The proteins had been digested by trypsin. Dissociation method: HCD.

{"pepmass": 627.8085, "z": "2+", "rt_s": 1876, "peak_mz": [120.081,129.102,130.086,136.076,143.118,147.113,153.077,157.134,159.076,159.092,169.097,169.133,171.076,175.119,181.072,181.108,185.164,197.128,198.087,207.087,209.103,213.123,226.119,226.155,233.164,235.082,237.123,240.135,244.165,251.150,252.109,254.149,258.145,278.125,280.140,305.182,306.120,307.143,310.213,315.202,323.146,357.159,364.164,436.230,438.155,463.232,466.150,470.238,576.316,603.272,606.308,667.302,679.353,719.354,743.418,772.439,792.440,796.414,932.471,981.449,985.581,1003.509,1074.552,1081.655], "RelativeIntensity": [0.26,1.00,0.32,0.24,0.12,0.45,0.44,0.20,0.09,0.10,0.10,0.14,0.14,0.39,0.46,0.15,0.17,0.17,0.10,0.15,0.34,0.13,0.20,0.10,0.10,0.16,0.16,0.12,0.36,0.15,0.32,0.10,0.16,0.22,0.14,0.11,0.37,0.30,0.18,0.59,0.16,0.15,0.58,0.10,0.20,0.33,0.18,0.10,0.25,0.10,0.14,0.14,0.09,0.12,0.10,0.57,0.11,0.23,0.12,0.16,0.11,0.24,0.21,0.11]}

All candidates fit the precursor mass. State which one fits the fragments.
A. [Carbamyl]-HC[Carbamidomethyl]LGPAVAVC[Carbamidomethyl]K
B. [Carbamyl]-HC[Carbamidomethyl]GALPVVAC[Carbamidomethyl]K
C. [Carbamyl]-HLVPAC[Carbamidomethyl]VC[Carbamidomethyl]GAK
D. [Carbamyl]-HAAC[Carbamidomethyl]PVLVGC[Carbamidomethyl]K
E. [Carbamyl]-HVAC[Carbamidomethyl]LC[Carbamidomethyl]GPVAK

D
In terms of matched b and y ions, the counts are 5 for A, 5 for B, 3 for C, 12 for D and 4 for E.

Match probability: 99%
Assignments: 129.10 y1-H2O, 130.09 y1-NH3, 147.11 y1, 153.08 a1, 181.07 b1, 252.11 b2, 307.14 y2, 310.21 internal PVL, 323.15 b3, 357.16 internal C[Carbamidomethyl]PV, 364.16 y3, 463.23 y4, 576.32 y5, 772.44 y7, 932.47 y8, 1003.51 y9, 1074.55 y10